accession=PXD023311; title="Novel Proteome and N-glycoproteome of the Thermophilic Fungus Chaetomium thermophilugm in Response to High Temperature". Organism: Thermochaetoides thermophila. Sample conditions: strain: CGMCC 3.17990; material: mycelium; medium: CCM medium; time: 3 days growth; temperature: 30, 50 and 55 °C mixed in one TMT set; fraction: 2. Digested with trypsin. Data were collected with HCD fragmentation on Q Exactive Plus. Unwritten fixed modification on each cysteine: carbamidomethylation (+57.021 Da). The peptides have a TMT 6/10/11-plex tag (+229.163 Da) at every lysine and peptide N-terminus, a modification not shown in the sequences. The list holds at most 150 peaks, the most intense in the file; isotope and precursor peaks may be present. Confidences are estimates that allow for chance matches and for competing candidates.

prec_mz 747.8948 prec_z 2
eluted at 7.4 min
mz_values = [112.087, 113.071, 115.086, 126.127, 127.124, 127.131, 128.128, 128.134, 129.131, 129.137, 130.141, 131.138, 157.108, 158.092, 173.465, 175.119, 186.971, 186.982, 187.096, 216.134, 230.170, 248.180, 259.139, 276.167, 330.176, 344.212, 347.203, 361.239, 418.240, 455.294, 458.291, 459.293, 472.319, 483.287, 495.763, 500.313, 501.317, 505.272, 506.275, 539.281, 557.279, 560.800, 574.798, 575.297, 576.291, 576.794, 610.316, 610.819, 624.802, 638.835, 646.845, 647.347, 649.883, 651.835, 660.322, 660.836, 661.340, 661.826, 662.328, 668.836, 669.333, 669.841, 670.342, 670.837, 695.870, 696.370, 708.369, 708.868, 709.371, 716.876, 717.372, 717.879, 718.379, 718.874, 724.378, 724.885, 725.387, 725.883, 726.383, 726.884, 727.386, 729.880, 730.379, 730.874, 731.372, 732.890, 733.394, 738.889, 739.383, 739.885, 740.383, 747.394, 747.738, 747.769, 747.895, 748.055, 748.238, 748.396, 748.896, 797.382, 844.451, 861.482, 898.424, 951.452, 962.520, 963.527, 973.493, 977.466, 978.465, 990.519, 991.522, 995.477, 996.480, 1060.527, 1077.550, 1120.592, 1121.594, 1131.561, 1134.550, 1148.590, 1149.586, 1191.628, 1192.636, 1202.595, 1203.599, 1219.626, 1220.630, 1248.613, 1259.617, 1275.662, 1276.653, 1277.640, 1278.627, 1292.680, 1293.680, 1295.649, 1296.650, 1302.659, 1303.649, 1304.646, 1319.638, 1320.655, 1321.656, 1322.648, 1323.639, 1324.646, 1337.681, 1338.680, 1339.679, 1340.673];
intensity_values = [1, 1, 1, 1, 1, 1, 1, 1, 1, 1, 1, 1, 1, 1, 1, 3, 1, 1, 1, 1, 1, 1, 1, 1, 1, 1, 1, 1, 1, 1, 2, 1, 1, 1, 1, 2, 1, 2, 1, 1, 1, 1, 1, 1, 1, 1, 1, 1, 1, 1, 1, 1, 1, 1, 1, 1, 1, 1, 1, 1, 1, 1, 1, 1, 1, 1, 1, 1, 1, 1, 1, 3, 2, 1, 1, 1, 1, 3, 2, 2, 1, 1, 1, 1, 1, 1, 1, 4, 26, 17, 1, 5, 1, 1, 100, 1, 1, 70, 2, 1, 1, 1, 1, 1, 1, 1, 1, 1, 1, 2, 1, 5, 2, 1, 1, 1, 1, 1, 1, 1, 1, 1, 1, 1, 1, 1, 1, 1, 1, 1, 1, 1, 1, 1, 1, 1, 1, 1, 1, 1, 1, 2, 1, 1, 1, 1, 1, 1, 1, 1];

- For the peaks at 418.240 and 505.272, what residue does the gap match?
  The separation is 87.032, consistent with serine (S) at residue mass 87.032.

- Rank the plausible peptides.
  NRPTYESAATR (near certain)

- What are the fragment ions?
  175.119 = y1, 276.167 = y2, 347.203 = y3, 418.240 = y4, 505.272 = y5, 797.382 = y7, 898.424 = y8, 995.477 = y9, 576.291 = y10^2+, 344.212 = b1, 500.313 = b2, 861.482 = b5, 990.519 = b6, 495.763 = b6^2+, 1077.550 = b7, 539.281 = b7^2+, 1148.590 = b8, 574.798 = b8^2+, 1219.626 = b9, 610.316 = b9^2+, 660.836 = b10^2+, 157.108 = y1-18, 158.092 = y1-17, 259.139 = y2-17, 330.176 = y3-17, 977.466 = y9-18, 1134.550 = y10-17, 483.287 = b2-17, 844.451 = b5-17, 973.493 = b6-17, 1060.527 = b7-17, 1131.561 = b8-17, 1202.595 = b9-17, 1302.659 = b10-18, 1303.649 = b10-17, 651.835 = b10-18^2+, 472.319 = a2, 962.520 = a6, 1120.592 = a8, 1191.628 = a9, 738.889 = precursor-18^2+, 739.383 = precursor-17^2+, 747.895 = precursor^2+, 112.087 = immonium R-17, 230.170 = intact tag, 126.127 = reporter ion, 127.124 = reporter ion, 127.131 = reporter ion, 128.128 = reporter ion, 128.134 = reporter ion, 129.131 = reporter ion, 129.137 = reporter ion, 130.141 = reporter ion, 131.138 = reporter ion, 501.317 = b2 isotope, 506.275 = y5 isotope, 575.297 = b8^2+ isotope, 576.794 = y10^2+ isotope, 610.819 = b9^2+ isotope, 661.340 = b10^2+ isotope, 739.885 = precursor-17^2+ isotope, 740.383 = precursor-17^2+ 2nd isotope, 748.396 = precursor^2+ isotope, 748.896 = precursor^2+ 2nd isotope, 963.527 = a6 isotope, 978.465 = y9-18 isotope, 991.522 = b6 isotope, 996.480 = y9 isotope, 1121.594 = a8 isotope, 1149.586 = b8 isotope, 1192.636 = a9 isotope, 1203.599 = b9-17 isotope, 1220.630 = b9 isotope, 1304.646 = b10-17 isotope

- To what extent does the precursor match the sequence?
  The calculated m/z is 747.8967, so the error is -2.6 ppm.

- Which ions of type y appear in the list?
  y1, y2, y3, y4, y5, y7, y8, y9 and y10.